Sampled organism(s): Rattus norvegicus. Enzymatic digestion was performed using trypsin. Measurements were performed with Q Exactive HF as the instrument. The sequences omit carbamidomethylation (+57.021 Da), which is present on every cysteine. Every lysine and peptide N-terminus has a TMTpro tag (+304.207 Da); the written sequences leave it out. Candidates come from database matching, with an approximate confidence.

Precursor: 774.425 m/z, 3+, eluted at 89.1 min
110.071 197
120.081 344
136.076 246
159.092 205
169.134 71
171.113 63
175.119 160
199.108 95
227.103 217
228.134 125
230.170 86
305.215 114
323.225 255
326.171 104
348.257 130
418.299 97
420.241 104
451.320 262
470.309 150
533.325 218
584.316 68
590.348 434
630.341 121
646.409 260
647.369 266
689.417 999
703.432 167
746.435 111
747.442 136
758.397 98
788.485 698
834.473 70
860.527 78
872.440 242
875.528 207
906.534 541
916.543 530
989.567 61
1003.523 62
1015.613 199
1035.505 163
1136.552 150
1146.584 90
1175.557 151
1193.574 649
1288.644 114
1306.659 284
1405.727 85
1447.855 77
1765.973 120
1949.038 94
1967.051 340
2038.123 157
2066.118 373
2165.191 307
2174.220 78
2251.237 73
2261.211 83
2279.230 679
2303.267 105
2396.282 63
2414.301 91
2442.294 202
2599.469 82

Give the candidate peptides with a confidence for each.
{"LGDVVQVIGTYNQCPVVR": 0.98}

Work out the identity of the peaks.
136.076 is immonium Y | 171.113 is internal IG | 175.119 is y1 | 228.134 is internal VQ | 305.215 is intact tag | 418.299 is b1 | 470.309 is y4 | 590.348 is b3 | 630.341 is y5 | 689.417 is b4 | 758.397 is y6 | 788.485 is b5 | 872.440 is y7 | 916.543 is b6 | 1015.613 is b7 | 1035.505 is y8 | 1136.552 is y9 | 1175.557 is y10-H2O | 1193.574 is y10 | 1288.644 is y11-H2O | 1306.659 is y11 | 1405.727 is y12

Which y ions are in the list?
y1, y4, y5, y6, y7, y8, y9, y10, y11 and y12.

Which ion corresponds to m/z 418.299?
The signal at m/z 418.299 is annotated b1: the first residue (L), charge 1+.

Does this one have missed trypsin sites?
The peptide contains none.